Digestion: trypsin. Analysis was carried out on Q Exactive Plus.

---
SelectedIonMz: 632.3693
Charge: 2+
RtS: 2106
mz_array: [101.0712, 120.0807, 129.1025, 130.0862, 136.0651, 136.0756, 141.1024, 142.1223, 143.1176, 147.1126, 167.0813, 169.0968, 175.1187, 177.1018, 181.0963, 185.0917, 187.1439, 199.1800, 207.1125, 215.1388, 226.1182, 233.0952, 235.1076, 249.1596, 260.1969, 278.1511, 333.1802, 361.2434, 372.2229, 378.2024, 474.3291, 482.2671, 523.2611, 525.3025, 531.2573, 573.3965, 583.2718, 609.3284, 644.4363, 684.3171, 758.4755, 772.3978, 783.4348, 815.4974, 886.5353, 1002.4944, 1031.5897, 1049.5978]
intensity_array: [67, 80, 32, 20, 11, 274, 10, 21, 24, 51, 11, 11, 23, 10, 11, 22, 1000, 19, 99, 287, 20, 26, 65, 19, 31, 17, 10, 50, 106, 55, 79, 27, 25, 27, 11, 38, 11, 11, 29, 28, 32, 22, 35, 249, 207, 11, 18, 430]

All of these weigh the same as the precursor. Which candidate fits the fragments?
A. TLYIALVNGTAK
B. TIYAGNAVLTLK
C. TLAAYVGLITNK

Final answer: B, TIYAGNAVLTLK.

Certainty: 99%
Ion assignments: 187.14 a2; 1049.60 y10; 215.14 b2; 136.08 imm Y; 815.50 y8; 886.54 y9; 207.11 YA-CO internal; 474.33 y4; 235.11 YA internal; 378.20 b3; 147.11 y1; 361.24 y3; 573.40 y5; 129.10 y1-H2O; 758.48 y7; 260.20 y2; 644.44 y6; 525.30 y10^2; 772.40 b8-H2O; 130.09 y1-NH3; 1031.59 y10-H2O